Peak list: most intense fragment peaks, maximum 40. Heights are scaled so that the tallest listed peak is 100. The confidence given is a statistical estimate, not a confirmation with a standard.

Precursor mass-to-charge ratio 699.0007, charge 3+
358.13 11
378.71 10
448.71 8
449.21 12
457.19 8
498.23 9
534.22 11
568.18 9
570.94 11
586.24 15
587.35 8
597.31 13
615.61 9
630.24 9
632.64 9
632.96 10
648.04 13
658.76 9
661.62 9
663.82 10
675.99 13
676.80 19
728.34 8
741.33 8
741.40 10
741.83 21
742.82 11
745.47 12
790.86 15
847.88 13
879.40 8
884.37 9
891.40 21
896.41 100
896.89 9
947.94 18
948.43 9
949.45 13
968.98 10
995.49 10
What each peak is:
  896.41 y7
  448.71 y7^2+
  995.49 y8
  676.80 y12^2+
  741.33 y13^2+
  790.86 y14^2+
  847.88 y15^2+
  891.40 y16^2+
  947.94 y17^2+
  879.40 y7-NH3
  597.31 b6-NH3
  358.13 GDNA internal
Best hit: SLLSNVEGDNAVPMQHNNR, 90%
Modified residues: none
Elemental formula: C85H139N29O31S
Calculated mass: 2093.9912 Da
Precursor mass error: -5.2 ppm
Intensity explained: 45%
Cleavages seen: 8 of 18
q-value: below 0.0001
Observed mass: 2093.980 Da

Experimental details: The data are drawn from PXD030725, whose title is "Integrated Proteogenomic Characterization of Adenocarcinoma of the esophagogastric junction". The sample originates from Homo sapiens. Conditions of this sample: material: esophagogastric junction tissue. The digesting enzyme was trypsin. The spectra were recorded on autoflex.